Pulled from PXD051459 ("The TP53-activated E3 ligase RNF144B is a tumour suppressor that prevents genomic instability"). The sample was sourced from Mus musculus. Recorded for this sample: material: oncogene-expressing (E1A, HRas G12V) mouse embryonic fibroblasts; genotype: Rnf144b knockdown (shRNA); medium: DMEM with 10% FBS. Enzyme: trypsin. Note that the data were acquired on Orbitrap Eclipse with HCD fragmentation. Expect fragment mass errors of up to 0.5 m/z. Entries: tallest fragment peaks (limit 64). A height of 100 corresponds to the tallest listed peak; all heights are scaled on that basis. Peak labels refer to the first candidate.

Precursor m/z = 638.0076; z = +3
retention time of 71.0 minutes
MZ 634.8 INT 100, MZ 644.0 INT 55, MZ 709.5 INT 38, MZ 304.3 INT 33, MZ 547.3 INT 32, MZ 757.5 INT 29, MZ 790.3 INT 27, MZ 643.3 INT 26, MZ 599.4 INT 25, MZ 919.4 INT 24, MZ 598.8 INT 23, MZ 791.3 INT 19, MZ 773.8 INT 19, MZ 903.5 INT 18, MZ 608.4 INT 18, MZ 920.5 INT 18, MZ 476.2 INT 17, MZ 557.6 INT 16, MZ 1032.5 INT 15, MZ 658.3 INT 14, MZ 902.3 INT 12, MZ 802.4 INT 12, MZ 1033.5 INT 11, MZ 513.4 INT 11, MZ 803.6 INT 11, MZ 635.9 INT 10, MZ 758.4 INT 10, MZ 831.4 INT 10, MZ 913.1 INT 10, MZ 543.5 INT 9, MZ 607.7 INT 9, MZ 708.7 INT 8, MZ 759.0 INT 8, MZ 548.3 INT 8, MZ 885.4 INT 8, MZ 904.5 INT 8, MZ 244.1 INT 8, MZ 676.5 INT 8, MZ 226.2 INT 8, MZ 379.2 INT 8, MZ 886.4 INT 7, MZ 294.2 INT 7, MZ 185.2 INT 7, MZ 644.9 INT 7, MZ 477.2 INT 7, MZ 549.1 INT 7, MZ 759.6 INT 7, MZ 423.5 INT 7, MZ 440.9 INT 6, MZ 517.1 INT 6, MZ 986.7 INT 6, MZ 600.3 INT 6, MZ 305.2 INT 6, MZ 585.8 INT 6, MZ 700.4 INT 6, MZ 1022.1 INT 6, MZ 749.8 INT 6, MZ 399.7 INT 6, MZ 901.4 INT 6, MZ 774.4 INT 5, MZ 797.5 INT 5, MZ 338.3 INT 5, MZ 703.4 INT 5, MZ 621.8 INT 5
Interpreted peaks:
m/z 757.5: y7+
m/z 644.0: y12++
m/z 513.4: b4+
m/z 634.8: b11++
m/z 608.4: b5-H2O+
m/z 758.4: y7+ 13C
Candidate sequences:
- M[Oxidation]SDYISSIIELSALVVR (high)
Molecular formula: C84H142N20O28S | Theoretical neutral mass: 1911.0023 Da | Mass error: -0.7 ppm | Matched intensity: 25% | Observed mass: 1911.001 Da